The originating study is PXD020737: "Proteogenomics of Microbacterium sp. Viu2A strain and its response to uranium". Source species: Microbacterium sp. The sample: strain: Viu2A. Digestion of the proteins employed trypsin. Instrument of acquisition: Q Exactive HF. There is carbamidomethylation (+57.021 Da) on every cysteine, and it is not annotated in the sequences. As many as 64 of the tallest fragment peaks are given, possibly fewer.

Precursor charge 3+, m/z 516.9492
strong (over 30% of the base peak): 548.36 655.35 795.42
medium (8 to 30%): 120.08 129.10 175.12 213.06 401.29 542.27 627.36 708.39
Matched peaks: 175.12 is y1+ +R, 401.29 is y3+ +LL, 548.36 is y4+ +F, 708.39 is y5+ +C, 795.42 is y6+ +S, 542.27 is b5+, 655.35 is b6+ +L, 627.36 is a6+, 120.08 is imm(F)
Best match: AQRGELVSCFLLR 99%
Formula: C67H113N21O19S
Error: +1.0 ppm
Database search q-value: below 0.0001
Residues whose order the peaks leave open: A1-E5